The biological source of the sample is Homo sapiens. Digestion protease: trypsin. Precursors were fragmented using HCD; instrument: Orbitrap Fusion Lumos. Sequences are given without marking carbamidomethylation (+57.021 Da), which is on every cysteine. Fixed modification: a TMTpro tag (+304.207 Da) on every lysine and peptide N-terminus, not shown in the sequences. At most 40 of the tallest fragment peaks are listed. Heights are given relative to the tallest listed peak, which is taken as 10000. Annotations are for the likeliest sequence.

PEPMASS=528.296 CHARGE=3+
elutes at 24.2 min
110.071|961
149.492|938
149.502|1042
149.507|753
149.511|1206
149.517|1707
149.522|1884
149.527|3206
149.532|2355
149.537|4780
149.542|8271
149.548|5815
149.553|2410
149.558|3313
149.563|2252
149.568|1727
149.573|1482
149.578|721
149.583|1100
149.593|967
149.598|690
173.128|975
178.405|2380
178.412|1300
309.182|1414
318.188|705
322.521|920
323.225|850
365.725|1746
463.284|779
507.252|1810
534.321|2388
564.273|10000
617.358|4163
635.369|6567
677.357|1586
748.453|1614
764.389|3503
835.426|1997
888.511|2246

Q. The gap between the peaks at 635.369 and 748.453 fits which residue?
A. The gap comes to 113.084. The residue that fits is leucine or isoleucine (L/I), residue mass 113.084.

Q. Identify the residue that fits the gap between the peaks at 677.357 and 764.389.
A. With a residue mass of 87.032, serine (S) matches the gap of 87.032.

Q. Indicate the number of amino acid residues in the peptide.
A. 14 residues in total.

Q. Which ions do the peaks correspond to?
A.
mz,ion
463.284,b2
507.252,y5
534.321,b3
564.273,y6
617.358,b4-H2O
635.369,b4
677.357,y7
748.453,b5
764.389,y8
835.426,y9
888.511,b7-H2O

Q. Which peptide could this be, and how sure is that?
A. SAATLASLGGTSSR, near certain

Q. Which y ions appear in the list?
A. y5, y6, y7, y8 and y9.

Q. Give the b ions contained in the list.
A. b2, b3, b4 and b5.

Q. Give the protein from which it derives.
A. Leucine-rich repeat flightless-interacting protein 1 (LRRFIP1, Q32MZ4), residues 104 to 117.

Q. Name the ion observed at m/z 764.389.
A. Assignment for m/z 764.389: y8, i.e. the last 8 residues (SLGGTSSR), charge 1+.